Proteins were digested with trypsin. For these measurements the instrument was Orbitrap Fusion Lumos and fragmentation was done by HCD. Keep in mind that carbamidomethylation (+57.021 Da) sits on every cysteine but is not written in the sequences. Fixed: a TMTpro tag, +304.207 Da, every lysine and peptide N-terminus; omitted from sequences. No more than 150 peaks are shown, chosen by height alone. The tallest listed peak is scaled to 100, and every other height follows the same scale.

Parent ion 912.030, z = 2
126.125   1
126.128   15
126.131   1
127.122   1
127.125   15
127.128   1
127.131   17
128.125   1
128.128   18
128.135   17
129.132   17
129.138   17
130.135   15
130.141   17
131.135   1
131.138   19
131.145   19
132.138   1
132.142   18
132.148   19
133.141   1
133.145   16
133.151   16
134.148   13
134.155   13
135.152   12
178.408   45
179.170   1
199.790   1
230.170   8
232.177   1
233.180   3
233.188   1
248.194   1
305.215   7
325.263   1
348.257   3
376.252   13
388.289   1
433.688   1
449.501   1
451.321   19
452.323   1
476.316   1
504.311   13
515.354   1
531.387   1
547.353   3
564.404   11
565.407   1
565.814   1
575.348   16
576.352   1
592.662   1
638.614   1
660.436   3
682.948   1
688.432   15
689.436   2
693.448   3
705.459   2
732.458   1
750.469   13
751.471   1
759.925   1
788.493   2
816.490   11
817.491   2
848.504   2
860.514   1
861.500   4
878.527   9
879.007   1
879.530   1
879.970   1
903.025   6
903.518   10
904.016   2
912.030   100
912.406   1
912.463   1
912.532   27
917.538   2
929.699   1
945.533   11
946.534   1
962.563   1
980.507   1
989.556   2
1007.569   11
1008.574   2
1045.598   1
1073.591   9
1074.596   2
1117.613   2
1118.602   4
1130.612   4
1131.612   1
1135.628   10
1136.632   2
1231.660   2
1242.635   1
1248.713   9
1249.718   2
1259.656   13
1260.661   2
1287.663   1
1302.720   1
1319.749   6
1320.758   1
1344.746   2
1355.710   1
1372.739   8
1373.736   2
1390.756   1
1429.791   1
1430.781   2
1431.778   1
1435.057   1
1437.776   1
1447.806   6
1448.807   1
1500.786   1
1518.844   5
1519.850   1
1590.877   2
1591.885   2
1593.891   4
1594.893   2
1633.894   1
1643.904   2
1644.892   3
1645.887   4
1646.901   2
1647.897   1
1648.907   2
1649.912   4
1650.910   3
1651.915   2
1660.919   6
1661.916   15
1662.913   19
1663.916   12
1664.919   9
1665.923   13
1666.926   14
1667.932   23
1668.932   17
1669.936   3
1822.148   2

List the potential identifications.
AQALQEQGELK
How sure: 0.99
Runners-up: nothing close

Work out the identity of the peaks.
126.125 (reporter ion), 126.128 (reporter ion), 126.131 (reporter ion), 127.122 (reporter ion), 127.125 (reporter ion), 127.128 (reporter ion), 127.131 (reporter ion), 128.125 (reporter ion), 128.128 (reporter ion), 128.135 (reporter ion), 129.132 (reporter ion), 129.138 (reporter ion), 130.135 (reporter ion), 130.141 (reporter ion), 131.135 (reporter ion), 131.138 (reporter ion), 131.145 (reporter ion), 132.138 (reporter ion), 132.142 (reporter ion), 132.148 (reporter ion), 133.141 (reporter ion), 133.145 (reporter ion), 133.151 (reporter ion), 134.148 (reporter ion), 134.155 (reporter ion), 135.152 (reporter ion), 305.215 (cleaved tag), 348.257 (a1), 376.252 (b1), 451.321 (y1), 452.323 (y1 isotope), 476.316 (a2), 504.311 (b2), 547.353 (a3), 564.404 (y2), 565.407 (y2 isotope), 575.348 (b3), 576.352 (b3 isotope), 660.436 (a4), 688.432 (b4), 689.436 (b4 isotope), 693.448 (y3), 732.458 (y4-H2O), 750.469 (y4), 751.471 (y4 isotope), 788.493 (a5), 816.490 (b5), 817.491 (b5 isotope), 860.514 (y5-H2O), 861.500 (y5-NH3), 878.527 (y5), 879.530 (y5 isotope), 903.025 (p-H2O++), 903.518 (p-NH3++), 904.016 (p-NH3++ isotope), 912.030 (p++), 912.532 (p++ isotope), 917.538 (a6), 945.533 (b6), 946.534 (b6 isotope), 989.556 (y6-H2O), 1007.569 (y6), 1008.574 (y6 isotope), 1045.598 (a7), 1073.591 (b7), 1074.596 (b7 isotope), 1117.613 (y7-H2O), 1118.602 (y7-NH3), 1130.612 (b8), 1131.612 (b8 isotope), 1135.628 (y7), 1136.632 (y7 isotope), 1231.660 (a9), 1242.635 (b9-NH3), 1248.713 (y8), 1249.718 (y8 isotope), 1259.656 (b9), 1260.661 (b9 isotope), 1302.720 (y9-NH3), 1319.749 (y9), 1320.758 (y9 isotope), 1344.746 (a10), 1355.710 (b10-NH3), 1372.739 (b10), 1373.736 (b10 isotope), 1429.791 (y10-H2O), 1430.781 (y10-NH3), 1431.778 (y10-NH3 isotope), 1447.806 (y10), 1448.807 (y10 isotope)

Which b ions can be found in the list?
b1, b2, b3, b4, b5, b6, b7, b8, b9 and b10.

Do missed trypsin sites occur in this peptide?
It has none.

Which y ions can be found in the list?
y1, y2, y3, y4, y5, y6, y7, y8, y9 and y10.

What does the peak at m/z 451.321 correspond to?
The signal at m/z 451.321 corresponds to y1, namely the last residue (K), charge 1+.